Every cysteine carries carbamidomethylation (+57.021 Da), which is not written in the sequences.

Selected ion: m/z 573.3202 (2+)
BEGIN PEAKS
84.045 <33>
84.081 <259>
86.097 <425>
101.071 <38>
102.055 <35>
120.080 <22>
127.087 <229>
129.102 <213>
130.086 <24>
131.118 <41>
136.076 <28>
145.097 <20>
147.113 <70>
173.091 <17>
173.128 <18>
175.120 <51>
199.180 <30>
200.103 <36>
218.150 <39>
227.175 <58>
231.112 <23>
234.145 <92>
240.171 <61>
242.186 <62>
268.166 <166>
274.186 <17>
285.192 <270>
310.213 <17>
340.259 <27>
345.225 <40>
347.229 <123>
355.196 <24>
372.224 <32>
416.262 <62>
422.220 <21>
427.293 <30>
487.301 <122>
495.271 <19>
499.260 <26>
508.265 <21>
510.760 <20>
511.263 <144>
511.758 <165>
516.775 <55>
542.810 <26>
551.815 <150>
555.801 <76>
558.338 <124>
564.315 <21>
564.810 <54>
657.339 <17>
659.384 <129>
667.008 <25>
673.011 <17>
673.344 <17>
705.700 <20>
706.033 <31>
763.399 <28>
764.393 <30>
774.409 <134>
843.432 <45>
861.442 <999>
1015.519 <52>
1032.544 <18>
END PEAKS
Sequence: LK[Carbamyl]SDTAAAAVR
Conf.: 0.50
Other possibilities: [Carbamyl]-LKSDTAAAAVR (prob. 0.45)
The fragments leave the site open.
Protein match: Ubiquitin-like modifier-activating enzyme 1 (UBA1, P22314) | Position in protein: 527-537 | Taxon: Homo sapiens
Fragment assignments for the leading candidate: immonium L/I at 86.10; int. TA-CO at 145.10; int. TA at 173.09; y1+ at 175.12; b2-NH3+ at 268.17; y2+ at 274.19; b2+ at 285.19; y3+ at 345.23; b3-NH3+ at 355.20; b3+ at 372.22; y4+ at 416.26; y9-H2O++ at 422.22; y5+ at 487.30; y10-NH3++ at 508.27; y10++ at 516.78; y6+ at 558.34; precursor-H2O++ at 564.32; precursor-NH3++ at 564.81; y7+ at 659.38; y8+ at 774.41; y9-H2O+ at 843.43; y9+ at 861.44; y10-NH3+ at 1015.52; y10+ at 1032.54

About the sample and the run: The sample under study is from Homo sapiens. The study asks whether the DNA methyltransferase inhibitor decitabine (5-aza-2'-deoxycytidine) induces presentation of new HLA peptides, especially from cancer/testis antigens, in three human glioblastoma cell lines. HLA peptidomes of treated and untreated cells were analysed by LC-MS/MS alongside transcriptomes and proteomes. Sample details: material: glioblastoma cell line cells. Fragment ions were generated by HCD.